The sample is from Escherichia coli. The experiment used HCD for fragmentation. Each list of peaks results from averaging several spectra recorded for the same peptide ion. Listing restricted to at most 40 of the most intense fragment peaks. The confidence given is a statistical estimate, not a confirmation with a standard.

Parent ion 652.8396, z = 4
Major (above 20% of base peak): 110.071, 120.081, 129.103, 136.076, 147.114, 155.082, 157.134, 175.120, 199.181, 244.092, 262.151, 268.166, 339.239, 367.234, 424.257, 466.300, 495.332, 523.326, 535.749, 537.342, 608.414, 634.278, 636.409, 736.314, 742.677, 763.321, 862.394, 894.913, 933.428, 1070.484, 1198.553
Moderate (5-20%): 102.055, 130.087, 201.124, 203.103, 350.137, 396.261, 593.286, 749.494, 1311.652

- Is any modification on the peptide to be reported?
  No, none.

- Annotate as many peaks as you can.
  {"175.120": "y1 +R", "262.151": "y2 +S", "634.278": "y6", "763.321": "y7 +E", "862.394": "y8 +V", "933.428": "y9 +A", "1070.484": "y10 +H", "535.749": "y10++", "1198.553": "y11 +Q", "894.913": "y17++", "155.082": "b2 +PG", "268.166": "b3 +L", "367.234": "b4 +V", "466.300": "b5 +V", "523.326": "b6 +G", "636.409": "b7 +L", "749.494": "b8 +I", "339.239": "a4", "495.332": "a6", "608.414": "a7", "244.092": "int. GGE", "350.137": "int. GEY", "102.055": "E immonium", "110.071": "H immonium", "136.076": "Y immonium"}

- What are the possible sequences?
  PGLVVGLIAGGEYAIQHAVEGAEDSR, high

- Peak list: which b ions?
  b2, b3, b4, b5, b6, b7 and b8.

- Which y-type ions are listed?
  y1, y2, y6, y7, y8, y9, y10, y11 and y17.

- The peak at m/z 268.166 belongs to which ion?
  The m/z 268.166 peak is b3, meaning the first 3 residues (PGL), charge 1+.